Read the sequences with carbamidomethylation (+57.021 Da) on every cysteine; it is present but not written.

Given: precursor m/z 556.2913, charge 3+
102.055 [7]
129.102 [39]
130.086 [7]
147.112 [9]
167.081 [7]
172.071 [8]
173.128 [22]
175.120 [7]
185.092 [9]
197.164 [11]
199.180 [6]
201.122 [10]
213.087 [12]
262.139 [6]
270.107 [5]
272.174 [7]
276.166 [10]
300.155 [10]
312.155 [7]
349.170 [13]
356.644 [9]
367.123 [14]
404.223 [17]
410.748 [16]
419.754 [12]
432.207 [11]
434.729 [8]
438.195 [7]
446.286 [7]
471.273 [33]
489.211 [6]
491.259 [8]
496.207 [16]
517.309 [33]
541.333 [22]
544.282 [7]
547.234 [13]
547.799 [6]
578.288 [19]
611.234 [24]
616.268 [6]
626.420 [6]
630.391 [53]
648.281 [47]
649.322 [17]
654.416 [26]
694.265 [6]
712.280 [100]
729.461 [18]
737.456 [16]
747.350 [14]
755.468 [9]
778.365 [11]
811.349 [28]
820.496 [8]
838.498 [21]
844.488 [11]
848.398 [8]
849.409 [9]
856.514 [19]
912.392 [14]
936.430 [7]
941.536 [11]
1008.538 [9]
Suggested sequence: KIIEGLTTVTDM[+15.9949]SDK
Confidence: 99%
Next best: none found
Modified residues: oxidation on M12; Elemental formula: C70H123N17O27S; Monoisotopic mass: 1665.8495 Da; Bond coverage: 10 of 14; Protein match: Uncharacterized protein (MARPO_0112s0050, A0A2R6WC40); Taxon: Marchantia polymorpha; Precursor neutral mass: 1665.852 Da; Cleavage: one end was not made by the enzyme
Annotated peaks: 147.112: y1, 262.139: y2, 349.170: y3, 496.207: y4, 611.234: y5, 712.280: y6, 356.644: y6++, 811.349: y7, 912.392: y8, 541.333: b5, 654.416: b6, 755.468: b7, 856.514: b8, 129.102: y1-H2O, 130.086: y1-NH3, 432.207: y4-CH4SO, 547.234: y5-CH4SO, 694.265: y6-H2O, 747.350: y7-CH4SO, 848.398: y8-CH4SO, 648.281: y12-NH3++, 737.456: b7-H2O, 838.498: b8-H2O, 419.754: b8-H2O++, 626.420: a6, 173.128: internal TV-CO, 201.122: internal TV, 300.155: internal IEG, 102.055: Imm-E

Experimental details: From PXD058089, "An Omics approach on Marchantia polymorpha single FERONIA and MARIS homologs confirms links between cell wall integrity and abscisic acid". Species of origin: Marchantia polymorpha. Recorded for this sample: run type: fraction series; material: thallus with rhizoids; pooled conditions: Tak-1, Tak-2, Mpfer-1, Mpmri-1; extract: strong cation exchange fractionation; fraction: SCX fraction 6. enzyme=trypsin. The mass spectrometer used was Q Exactive Plus, with HCD as the fragmentation method.